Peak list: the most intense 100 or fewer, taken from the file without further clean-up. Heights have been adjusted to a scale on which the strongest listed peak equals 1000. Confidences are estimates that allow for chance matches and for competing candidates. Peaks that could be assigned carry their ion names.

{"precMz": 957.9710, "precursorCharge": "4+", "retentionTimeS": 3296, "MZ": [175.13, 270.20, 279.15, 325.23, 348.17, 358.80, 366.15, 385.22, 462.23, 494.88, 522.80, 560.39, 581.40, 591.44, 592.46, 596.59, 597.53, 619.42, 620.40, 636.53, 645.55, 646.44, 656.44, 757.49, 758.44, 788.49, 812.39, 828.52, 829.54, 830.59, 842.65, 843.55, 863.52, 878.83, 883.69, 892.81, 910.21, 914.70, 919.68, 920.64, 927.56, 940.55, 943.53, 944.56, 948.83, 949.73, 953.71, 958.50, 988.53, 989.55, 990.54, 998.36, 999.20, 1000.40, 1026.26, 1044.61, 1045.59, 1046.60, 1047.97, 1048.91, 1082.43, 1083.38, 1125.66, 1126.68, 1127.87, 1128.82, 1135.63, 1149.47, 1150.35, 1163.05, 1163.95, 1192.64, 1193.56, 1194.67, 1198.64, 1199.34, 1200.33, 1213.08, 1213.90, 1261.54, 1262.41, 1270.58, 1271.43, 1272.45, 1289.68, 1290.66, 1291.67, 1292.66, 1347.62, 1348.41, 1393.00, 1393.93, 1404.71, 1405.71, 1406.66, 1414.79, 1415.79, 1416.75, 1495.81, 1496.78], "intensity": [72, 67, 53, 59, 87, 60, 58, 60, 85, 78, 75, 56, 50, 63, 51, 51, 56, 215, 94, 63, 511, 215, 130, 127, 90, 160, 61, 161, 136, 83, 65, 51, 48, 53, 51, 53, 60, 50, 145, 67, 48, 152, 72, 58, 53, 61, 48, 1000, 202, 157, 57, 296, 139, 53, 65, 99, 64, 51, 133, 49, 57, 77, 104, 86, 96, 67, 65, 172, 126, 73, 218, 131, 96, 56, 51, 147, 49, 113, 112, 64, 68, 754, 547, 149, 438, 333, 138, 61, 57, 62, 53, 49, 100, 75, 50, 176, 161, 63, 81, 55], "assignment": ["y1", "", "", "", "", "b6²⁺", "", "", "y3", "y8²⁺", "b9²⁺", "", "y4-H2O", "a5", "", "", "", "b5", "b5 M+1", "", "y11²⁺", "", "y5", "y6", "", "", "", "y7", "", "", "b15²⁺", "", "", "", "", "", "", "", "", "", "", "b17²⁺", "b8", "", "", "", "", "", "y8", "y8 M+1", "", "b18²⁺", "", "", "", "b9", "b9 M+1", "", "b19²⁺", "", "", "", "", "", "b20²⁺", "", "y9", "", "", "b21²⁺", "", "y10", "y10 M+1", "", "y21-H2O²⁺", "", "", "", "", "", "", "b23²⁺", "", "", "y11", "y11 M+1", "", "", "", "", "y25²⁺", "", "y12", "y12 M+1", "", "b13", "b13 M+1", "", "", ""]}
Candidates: {"RYEGIPLNTPSADLRPVDVC[+57.0215]AVDPGFC[+57.0215]ATGHTWR with an M+1 precursor": 0.75, "RYEGIPLN[+0.9840]TPSADLRPVDVC[+57.0215]AVDPGFC[+57.0215]ATGHTWR": 0.05}

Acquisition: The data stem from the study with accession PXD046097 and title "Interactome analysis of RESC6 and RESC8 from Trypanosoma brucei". The sample derives from Trypanosoma brucei. Conditions of this sample: strain: procyclic form 29-13; material: mitochondrial extract; extract: streptavidin pulldown of biotinylated proteins; genotype: RESC8-TurboID, RESC14 RNAi. The peptides result from digestion with trypsin. Instrument: Orbitrap Fusion Lumos (fragmentation by HCD). Low-resolution MS/MS; allow 0.5 m/z on fragment masses.